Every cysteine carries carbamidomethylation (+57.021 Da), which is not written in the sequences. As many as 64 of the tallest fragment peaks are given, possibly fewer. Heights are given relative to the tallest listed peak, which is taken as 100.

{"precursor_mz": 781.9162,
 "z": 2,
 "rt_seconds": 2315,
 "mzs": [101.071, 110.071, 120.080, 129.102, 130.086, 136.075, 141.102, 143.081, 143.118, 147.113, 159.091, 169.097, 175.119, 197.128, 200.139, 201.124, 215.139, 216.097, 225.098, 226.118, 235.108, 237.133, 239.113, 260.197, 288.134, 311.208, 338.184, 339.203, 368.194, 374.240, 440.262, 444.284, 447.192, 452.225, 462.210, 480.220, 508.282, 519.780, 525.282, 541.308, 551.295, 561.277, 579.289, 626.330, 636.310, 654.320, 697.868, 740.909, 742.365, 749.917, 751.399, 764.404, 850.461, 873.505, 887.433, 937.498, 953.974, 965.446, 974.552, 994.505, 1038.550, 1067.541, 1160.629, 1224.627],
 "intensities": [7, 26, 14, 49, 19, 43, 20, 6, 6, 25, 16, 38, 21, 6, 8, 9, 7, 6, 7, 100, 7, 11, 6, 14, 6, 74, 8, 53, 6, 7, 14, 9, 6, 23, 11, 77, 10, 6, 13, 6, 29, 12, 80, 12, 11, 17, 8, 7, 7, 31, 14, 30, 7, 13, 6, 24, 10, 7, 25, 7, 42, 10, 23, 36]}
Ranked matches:
1. [Delta:H(2)C(2)]-AAGLWTSVKDM[Oxidation]TIK (90%)
Observed mass: 1561.818 Da
Peak assignments: y1 at 147.113; y2 at 260.197; y4 at 508.282; y6 at 751.399; y7 at 850.461; y8 at 937.498; y9 at 1038.550; y9++ at 519.780; y10 at 1224.627; y12++ at 697.868; b2 at 169.097; b3 at 226.118; b4 at 339.203; b5 at 525.282; b6 at 626.330; y1-H2O at 129.102; y1-NH3 at 130.086; y4-CH4SO at 444.284; y8-CH4SO at 873.505; y9-CH4SO at 974.552; y10-CH4SO at 1160.629; a2 at 141.102; a4 at 311.208; p-CH4SO++ at 749.917; W immonium at 159.091

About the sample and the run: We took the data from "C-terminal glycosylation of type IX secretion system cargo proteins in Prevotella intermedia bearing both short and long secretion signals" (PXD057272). The analysed material came from Prevotella intermedia ATCC 25611 = DSM 20706. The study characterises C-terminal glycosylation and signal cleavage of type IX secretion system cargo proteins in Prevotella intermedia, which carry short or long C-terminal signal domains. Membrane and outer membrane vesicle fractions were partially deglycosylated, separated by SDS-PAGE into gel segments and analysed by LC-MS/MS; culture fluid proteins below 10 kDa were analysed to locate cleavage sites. The sample: strain: ATCC 25611; medium: brain-heart infusion and tryptic soy broth with hemin, vitamin K and cysteine; time: 24 h growth. Enzyme: trypsin. Run on Orbitrap Fusion Lumos.